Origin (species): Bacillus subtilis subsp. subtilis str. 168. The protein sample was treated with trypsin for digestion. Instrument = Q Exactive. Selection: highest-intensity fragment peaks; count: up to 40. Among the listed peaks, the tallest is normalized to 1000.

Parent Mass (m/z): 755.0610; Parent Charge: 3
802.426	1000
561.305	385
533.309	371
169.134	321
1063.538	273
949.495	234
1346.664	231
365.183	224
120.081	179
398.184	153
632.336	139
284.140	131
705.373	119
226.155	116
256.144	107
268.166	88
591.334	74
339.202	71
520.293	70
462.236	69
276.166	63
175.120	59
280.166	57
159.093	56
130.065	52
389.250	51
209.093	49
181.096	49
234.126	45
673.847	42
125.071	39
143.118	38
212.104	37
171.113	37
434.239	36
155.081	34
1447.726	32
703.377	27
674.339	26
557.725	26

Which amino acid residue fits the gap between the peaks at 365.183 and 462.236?
The interval measures 97.053 and matches proline (P), residue mass 97.053.

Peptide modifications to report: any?
Affirmative: cyclisation to pyroglutamate on the N-terminus.

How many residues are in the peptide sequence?
Residues: 21.

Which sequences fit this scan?
1. (-17.03)-QPVGPVAAITPWNFPNAMITR, 99%

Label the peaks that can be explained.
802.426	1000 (y7)
561.305	385 (b6)
533.309	371 (a6)
169.134	321 (none)
1063.538	273 (y9)
949.495	234 (y8)
1346.664	231 (y11)
365.183	224 (b4)
120.081	179 (immonium F)
398.184	153 (PWN internal)
632.336	139 (b7)
284.140	131 (PW internal)
705.373	119 (y6)
226.155	116 (none)
256.144	107 (PW-CO internal)
268.166	88 (PVA internal)
591.334	74 (y5)
339.202	71 (PVAA internal)
520.293	70 (y4)
462.236	69 (b5)
276.166	63 (y2)
175.120	59 (y1)
280.166	57 (a3)
159.093	56 (immonium W)
130.065	52 (none)
389.250	51 (y3)
209.093	49 (b2)
181.096	49 (a2)
234.126	45 (none)
673.847	42 (y11++)
125.071	39 (none)
143.118	38 (VA-CO internal)
212.104	37 (PN internal)
171.113	37 (VA internal)
434.239	36 (a5)
155.081	34 (GP internal)
1447.726	32 (y12)
703.377	27 (b8)
674.339	26 (none)
557.725	26 (none)